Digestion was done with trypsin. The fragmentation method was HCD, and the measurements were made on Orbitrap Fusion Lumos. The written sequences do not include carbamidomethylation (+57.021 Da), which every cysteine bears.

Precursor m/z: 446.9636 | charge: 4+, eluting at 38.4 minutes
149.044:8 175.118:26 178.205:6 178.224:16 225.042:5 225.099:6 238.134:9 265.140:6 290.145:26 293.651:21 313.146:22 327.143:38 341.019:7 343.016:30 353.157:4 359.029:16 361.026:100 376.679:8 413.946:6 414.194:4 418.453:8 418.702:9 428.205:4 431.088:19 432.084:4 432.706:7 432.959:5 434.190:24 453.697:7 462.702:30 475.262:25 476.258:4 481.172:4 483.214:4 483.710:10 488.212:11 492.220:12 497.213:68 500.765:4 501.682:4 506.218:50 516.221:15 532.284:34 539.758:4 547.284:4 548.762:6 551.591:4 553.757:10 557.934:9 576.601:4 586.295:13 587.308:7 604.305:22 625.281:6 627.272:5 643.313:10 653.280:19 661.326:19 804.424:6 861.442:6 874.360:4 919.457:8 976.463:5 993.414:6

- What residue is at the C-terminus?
  R, that is, arginine.

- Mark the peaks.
  175.118: y1+, 225.099: b2+, 290.145: y2+, 327.143: b5++, 353.157: b3+, 376.679: b6++, 434.190: b7++, 453.697: b8-H2O++, 462.702: b8++, 497.213: b9-H2O++, 506.218: b9++, 516.221: b4+, 532.284: y3+, 553.757: b10-H2O++, 625.281: a5+, 643.313: y4-H2O+, 653.280: b5+, 661.326: y4+, 861.442: y6+, 993.414: b9-H2O+

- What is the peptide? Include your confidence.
  HSQYHVDGSLEK[+114.0429]DR (firm, 99%)

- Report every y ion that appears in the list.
  y1, y2, y3, y4 and y6.

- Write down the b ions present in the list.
  b2, b3, b4, b5, b6, b7, b8 and b9.

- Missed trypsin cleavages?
  No site was missed.